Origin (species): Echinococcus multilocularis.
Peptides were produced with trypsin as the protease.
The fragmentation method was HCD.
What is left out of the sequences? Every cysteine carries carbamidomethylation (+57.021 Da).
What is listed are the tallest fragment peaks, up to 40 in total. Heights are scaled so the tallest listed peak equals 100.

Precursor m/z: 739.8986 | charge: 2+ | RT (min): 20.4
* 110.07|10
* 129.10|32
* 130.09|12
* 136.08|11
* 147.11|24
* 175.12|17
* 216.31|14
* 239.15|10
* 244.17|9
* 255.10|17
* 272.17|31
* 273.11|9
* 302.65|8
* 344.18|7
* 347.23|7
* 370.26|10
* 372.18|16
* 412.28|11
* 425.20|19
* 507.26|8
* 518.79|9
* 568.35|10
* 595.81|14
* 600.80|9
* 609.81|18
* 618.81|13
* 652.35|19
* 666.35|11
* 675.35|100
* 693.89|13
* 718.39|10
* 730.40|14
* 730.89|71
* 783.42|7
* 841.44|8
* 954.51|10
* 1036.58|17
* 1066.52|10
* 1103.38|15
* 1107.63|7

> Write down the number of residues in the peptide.
Residues: 13.

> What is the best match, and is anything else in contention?
[Acetyl]-TEVAPENKPINPK
How sure: good, 90%
Competing matches: none in contention

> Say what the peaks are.
147.11 -> y1, 244.17 -> y2, 568.35 -> y5, 1036.58 -> y9, 518.79 -> y9 2+, 1107.63 -> y10, 273.11 -> b2, 372.18 -> b3, 129.10 -> y1-H2O, 130.09 -> y1-NH3, 255.10 -> b2-H2O, 425.20 -> b4-H2O, 609.81 -> b11-NH3 2+, 344.18 -> a3, 730.89 -> parent-H2O 2+
Probably mixed in: VRRPGEYICSIK, charge 2, m/z 739.40; its peaks: 347.23 -> y3, 412.28 -> b3, 507.26 -> y4, 1066.52 -> y9